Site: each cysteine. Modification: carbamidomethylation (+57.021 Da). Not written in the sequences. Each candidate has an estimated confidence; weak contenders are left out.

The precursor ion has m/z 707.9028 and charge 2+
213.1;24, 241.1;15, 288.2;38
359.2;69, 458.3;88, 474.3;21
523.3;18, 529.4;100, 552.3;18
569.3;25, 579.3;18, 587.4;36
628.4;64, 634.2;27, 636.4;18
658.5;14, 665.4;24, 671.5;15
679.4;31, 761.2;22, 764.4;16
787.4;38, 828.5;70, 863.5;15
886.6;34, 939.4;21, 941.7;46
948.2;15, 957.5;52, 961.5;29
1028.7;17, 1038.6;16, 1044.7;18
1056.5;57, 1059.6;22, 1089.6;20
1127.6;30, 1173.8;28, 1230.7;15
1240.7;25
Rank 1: ALDSSLEAVAVAIR 0.99
Precursor mass error: +5.9 ppm; Share of listed intensity explained: 68%; Cleavages seen: 10 of 13; Source protein: Hypothetical_protein_conserved (CGC20_18000, A0A3Q8ICK8); Observed mass: 1413.791 Da; Stretches of unproven order: A1-L2, D3-S4, E7-A8
Explained peaks:
- 288.2: y2
- 359.2: y3
- 458.3: y4
- 474.3: b5
- 529.4: y5
- 569.3: b6-H2O
- 587.4: b6
- 628.4: y6
- 787.4: b8
- 828.5: y8
- 886.6: b9
- 939.4: b10-H2O
- 941.7: y9
- 957.5: b10
- 1028.7: y10
- 1038.6: b11-H2O
- 1056.5: b11
- 1127.6: b12
- 1230.7: y12
- 1240.7: b13

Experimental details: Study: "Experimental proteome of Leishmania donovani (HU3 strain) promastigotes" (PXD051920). Species: Leishmania donovani. Conditions of this sample: strain: HU3; material: promastigote cells; time: mid-logarithmic growth phase; medium: RPMI with 10% fetal bovine serum and hemin. The protease used was trypsin. Instrument | LTQ Orbitrap Velos. Fragment m/z values are accurate only to about 0.5.